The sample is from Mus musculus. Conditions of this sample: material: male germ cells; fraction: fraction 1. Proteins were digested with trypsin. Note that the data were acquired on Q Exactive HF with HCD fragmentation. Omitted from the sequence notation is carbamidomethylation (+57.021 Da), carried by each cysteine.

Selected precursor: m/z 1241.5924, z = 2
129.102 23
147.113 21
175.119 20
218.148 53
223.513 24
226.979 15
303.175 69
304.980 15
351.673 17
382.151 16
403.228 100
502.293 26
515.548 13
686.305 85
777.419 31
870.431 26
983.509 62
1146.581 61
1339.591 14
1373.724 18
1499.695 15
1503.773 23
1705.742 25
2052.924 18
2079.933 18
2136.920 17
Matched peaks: 147.11 = y1 | 218.15 = y2 | 403.23 = y4 | 502.29 = y5 | 777.42 = y7 | 1499.70 = y13 | 686.31 = b6 | 870.43 = b8 | 983.51 = b9 | 1146.58 = b10 | 1705.74 = b15 | 2079.93 = b18 | 129.10 = y1-H2O
Call: TSRPEN(deam)AIIYSNNEDFQVGQAK - 90%
Formula: C106H164N30O39 | Error: -2.8 ppm | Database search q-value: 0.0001 | Protein match: Transketolase (Tkt, P40142) | Position in protein: 472-493 | Order not shown by the fragments: T1-N6, A7-I8, S11-D15, F16-Q17, G19-Q20